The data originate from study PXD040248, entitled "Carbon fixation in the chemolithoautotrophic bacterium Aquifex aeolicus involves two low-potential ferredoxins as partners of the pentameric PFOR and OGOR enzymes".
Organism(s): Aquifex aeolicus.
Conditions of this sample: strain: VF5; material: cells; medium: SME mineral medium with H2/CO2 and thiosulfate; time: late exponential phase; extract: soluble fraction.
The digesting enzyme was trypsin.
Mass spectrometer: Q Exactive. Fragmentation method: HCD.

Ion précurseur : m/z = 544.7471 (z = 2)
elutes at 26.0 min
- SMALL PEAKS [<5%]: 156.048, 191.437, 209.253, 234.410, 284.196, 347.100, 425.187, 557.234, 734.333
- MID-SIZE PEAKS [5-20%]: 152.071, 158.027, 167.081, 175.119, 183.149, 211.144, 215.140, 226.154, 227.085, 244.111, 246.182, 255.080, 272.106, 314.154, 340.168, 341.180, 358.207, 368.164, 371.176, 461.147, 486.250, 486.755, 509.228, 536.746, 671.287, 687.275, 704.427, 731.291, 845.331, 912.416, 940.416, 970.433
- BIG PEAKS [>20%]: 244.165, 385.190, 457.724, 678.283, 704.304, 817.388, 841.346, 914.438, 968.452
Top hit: C(+71.04)PLC(+57.02)GENPK (fairly high, 90%)
Modifications: propionamide on C1 and carbamidomethylation on C4; Formula: C44H73N13O15S2; Explained intensity: 59%; Backbone bonds with an ion: 5 of 8; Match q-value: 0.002; Protein: Molybdopterin-synthase adenylyltransferase (moeB, O67348); Residues: 248-256; Measured neutral mass: 1087.480 Da
Peak labels: 183.149 int PL-CO, 211.144 int PL, 226.154 y2-H2O, 244.111 a2, 244.165 y2, 272.106 b2, 341.180 y3-NH3, 347.100 int C(+57.02)GE, 358.207 y3, 371.176 int PLC(+57.02), 385.190 b3, 457.724 y8^2, 461.147 int C(+57.02)GEN, 671.287 int PLC(+57.02)GEN, 687.275 y6-NH3, 704.304 y6, 731.291 b6, 817.388 y7, 845.331 b7, 914.438 y8